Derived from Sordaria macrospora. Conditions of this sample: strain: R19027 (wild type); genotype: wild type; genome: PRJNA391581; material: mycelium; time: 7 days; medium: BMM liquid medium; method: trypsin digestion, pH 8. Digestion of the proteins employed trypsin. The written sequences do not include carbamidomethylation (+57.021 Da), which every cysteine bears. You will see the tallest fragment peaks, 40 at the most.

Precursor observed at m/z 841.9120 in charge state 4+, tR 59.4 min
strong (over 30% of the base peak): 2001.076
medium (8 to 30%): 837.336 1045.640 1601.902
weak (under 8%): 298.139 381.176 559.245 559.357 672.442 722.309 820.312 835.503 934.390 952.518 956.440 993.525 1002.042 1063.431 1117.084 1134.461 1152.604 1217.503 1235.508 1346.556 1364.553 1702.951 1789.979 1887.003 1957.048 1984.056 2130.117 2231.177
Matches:
1. KNNSDYDPEATEPNSTPSTRDPIYLGTLLR - confident
Modifications: none | Calculated monoisotopic mass: 3363.6219 Da | Mass error: -0.9 ppm | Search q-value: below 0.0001 | Protein's organism: Sordaria macrospora | Stretches of unproven order: K1-D5, P17-D21, P22-I23, G26-R30
What each peak is: 298.139 int. PEA, 559.245 b5, 559.357 y5, 672.442 y6, 722.309 b6, 820.312 b7-NH3, 835.503 y7, 837.336 b7, 934.390 b8, 952.518 y17(2+), 1045.640 y9, 1063.431 b9, 1134.461 b10, 1217.503 b11-H2O, 1235.508 b11, 1346.556 b12-H2O, 1364.553 b12, 1601.902 y14, 1702.951 y15, 1789.979 y16, 1887.003 y17-NH3, 1984.056 y18-NH3, 2001.076 y18, 2130.117 y19, 2231.177 y20